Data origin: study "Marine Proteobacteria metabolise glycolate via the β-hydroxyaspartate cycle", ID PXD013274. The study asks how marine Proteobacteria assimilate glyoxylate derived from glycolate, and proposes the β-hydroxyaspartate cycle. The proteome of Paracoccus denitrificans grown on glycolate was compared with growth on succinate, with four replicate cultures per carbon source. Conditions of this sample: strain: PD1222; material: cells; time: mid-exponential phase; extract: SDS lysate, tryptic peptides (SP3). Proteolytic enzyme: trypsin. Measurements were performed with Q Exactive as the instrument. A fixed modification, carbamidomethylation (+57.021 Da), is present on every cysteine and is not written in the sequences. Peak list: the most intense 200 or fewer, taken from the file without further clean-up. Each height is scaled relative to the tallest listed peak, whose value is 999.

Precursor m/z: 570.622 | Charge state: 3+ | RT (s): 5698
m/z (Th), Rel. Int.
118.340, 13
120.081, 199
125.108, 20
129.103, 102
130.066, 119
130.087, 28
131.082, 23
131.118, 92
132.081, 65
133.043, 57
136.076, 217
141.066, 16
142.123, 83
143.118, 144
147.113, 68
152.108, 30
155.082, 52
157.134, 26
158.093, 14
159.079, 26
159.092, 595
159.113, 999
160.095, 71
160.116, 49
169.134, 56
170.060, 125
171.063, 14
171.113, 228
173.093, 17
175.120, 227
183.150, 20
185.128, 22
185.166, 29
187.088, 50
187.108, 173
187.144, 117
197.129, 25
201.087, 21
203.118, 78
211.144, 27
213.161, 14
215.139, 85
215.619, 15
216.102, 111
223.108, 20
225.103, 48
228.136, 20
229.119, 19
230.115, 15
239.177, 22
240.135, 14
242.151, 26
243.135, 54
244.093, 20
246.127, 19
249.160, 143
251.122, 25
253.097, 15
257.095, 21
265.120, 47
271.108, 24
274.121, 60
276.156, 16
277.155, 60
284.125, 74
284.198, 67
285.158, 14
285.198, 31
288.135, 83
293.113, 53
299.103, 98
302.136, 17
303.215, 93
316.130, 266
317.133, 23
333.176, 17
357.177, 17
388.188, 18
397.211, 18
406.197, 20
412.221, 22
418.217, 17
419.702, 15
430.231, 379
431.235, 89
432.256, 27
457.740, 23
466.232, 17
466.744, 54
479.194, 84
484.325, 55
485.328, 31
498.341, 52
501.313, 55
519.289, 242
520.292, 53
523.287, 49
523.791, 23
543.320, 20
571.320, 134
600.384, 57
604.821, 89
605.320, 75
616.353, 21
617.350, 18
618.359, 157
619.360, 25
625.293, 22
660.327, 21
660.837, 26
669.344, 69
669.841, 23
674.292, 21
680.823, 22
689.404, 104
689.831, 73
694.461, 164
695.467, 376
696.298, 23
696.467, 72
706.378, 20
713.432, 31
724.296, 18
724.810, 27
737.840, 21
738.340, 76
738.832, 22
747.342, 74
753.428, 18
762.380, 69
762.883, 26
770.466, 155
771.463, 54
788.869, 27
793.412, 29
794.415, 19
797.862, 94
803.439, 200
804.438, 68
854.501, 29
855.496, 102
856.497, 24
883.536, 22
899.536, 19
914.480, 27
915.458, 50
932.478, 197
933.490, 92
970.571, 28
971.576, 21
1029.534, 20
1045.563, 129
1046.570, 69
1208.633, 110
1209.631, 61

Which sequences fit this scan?
SVWEYLENAVSEKR
Estimated probability: 99%

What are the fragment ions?
  175.12 y1
  303.22 y2
  152.11 y2++
  432.26 y3
  519.29 y4
  618.36 y5
  689.40 y6
  803.44 y7
  932.48 y8
  466.74 y8++
  1045.56 y9
  523.29 y9++
  1208.63 y10
  604.82 y10++
  669.34 y11++
  762.38 y12++
  187.11 b2
  158.09 y1-NH3
  914.48 y8-H2O
  915.46 y8-NH3
  457.74 y8-H2O++
  660.33 y11-H2O++
  159.11 a2
  143.12 int AV-CO
  171.11 int AV
  215.14 int LE-CO
  243.14 int LE
  244.09 int EN
  249.16 int YL-CO
  265.12 int EY-CO
  277.16 int YL
  285.16 int NAV
  288.14 int WE-CO
  293.11 int EY
  316.13 int WE
  357.18 int LEN
  388.19 int EYL-H2O
  406.20 int EYL
  479.19 int WEY
  136.08 imm. Y
  159.09 imm. W
  160.10 imm. W 13C
  160.12 a2 13C
  317.13 int WE 13C
  520.29 y4 13C
  523.79 y9++ 13C
  605.32 y10++ 13C
  619.36 y5 13C
  669.84 y11++ 13C
  762.88 y12++ 13C
  804.44 y7 13C
  1046.57 y9 13C
  1209.63 y10 13C